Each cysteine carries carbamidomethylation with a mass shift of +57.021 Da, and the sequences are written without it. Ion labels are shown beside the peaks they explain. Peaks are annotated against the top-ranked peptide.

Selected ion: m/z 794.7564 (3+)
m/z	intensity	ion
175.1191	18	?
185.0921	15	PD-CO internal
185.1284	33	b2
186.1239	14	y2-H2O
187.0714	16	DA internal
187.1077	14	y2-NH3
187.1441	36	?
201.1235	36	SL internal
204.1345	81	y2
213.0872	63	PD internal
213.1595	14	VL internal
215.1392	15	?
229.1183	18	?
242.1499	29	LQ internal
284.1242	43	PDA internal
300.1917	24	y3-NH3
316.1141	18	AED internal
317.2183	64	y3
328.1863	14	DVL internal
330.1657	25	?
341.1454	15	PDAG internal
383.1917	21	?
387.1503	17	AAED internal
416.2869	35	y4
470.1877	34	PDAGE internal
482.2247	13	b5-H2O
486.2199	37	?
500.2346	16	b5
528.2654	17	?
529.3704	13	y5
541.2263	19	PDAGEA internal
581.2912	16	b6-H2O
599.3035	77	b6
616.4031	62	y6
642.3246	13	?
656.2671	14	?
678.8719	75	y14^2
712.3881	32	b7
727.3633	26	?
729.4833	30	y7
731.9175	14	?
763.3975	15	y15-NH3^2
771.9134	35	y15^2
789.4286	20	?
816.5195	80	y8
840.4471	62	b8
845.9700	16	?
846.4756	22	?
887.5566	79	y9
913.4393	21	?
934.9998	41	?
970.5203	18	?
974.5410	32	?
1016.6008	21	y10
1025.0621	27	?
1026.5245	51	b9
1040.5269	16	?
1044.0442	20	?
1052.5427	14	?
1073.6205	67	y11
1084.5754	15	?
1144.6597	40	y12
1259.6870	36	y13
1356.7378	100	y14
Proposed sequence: IAAEDVLQWPDAGEASLSLVIGK [0.99]
PTMs: none
Intensity explained: 75%
Bond coverage: 18 of 22
Neutral mass: 2381.247 Da
Stretches of unproven order: I1-A2, A3-D5, G22-K23

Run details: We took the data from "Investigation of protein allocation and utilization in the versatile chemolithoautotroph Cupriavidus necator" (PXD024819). Organism: Cupriavidus necator H16. Recorded for this sample: strain: H16 (DSM 428); genome: GCA_000009285.2; material: whole cells; setting: chemostat steady state; medium: minimal medium, ammonium limitation (fructose carbon source); dilution rate: 0.25 per hour. Proteolytic enzyme: trypsin. Acquisition details: instrument Q Exactive HF, fragmentation HCD.